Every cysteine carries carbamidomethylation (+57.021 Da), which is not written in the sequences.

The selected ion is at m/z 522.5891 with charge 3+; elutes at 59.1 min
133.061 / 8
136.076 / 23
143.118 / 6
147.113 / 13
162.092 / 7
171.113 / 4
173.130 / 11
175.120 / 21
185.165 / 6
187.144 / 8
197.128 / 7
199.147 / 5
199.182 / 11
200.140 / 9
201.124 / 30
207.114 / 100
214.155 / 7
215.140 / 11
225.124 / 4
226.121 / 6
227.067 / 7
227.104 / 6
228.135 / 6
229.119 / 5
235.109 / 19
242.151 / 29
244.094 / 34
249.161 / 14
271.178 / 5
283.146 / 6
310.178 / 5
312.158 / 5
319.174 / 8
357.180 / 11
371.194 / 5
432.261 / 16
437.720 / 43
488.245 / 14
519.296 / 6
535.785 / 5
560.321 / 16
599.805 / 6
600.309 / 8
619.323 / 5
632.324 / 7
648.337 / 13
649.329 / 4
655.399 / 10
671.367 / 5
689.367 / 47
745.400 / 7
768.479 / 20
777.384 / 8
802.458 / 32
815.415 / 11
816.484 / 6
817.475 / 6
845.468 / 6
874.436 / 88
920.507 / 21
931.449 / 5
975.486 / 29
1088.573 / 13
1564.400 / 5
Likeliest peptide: SFDQLTPEESKER
Assignment confidence: confident
Other candidates: none in contention
PTMs: none
Chemical formula: C66H104N18O26
Calculated mass: 1564.7369 Da
Precursor error: +5.5 ppm
Share of listed intensity explained: 54%
Precursor neutral mass: 1564.745 Da
Fragment matches: a2 at 207.114, y7 at 874.436, y7^2+ at 437.720, internal DQ at 244.094, internal QL at 242.151, y8 at 975.486, y1 at 175.120, b2 at 235.109, y3 at 432.261, y8^2+ at 488.245, y5 at 648.337, y9 at 1088.573, internal LT at 215.140, internal DQL at 357.180, internal LT-CO at 187.144, y10-NH3^2+ at 600.309, y6 at 777.384, internal QL-CO at 214.155, y4 at 519.296, y10-H2O^2+ at 599.805, internal PE at 227.104, y9-H2O^2+ at 535.785

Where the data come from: Experimental condition: organism: Colpophyllia natans; material: coral nubbin (tissue with skeleton). The digesting enzyme was trypsin. Instrument of acquisition: Orbitrap Fusion Lumos.